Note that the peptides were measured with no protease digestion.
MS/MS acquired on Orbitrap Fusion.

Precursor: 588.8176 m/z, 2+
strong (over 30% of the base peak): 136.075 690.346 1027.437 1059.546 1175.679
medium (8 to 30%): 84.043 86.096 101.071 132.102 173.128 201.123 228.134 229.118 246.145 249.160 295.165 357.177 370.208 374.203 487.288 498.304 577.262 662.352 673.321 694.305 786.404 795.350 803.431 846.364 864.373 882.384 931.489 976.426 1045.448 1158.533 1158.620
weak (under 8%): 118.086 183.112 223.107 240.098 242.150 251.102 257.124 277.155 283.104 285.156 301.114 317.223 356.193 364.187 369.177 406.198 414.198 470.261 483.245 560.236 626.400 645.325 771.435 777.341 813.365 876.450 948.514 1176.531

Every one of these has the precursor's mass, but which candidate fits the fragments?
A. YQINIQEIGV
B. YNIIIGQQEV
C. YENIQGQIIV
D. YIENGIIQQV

D.

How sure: secure
Fragment ions: 86.096 [Imm-L/I] | 101.071 [Imm-Q] | 118.086 [y1] | 136.075 [Imm-Y] | 228.134 [y2-H2O] | 229.118 [y2-NH3] | 242.150 [int(IQ)] | 246.145 [y2] | 249.160 [a2] | 257.124 [int(QQ)] | 277.155 [b2] | 283.104 [int(ENG-H2O)] | 285.156 [int(NGI)] | 301.114 [int(ENG)] | 356.193 [y3-H2O] | 357.177 [y3-NH3] | 370.208 [int(IQQ)] | 374.203 [y3] | 406.198 [b3] | 414.198 [int(IENG)] | 470.261 [y4-NH3] | 487.288 [y4] | 560.236 [b5-NH3] | 577.262 [b5] | 662.352 [a6] | 673.321 [b6-NH3] | 690.346 [b6] | 771.435 [y7] | 786.404 [b7-NH3] | 803.431 [b7] | 931.489 [b8] | 1059.546 [b9]
Probable second peptide in the scan: SLYSDQTSYL/2 at m/z 588.78, with 132.102 [y1] | 201.123 [b2] | 295.165 [y2] | 364.187 [b3] | 483.245 [y4] | 694.305 [b6] | 795.350 [b7] | 813.365 [y7] | 882.384 [b8] | 976.426 [y8] | 1045.448 [b9]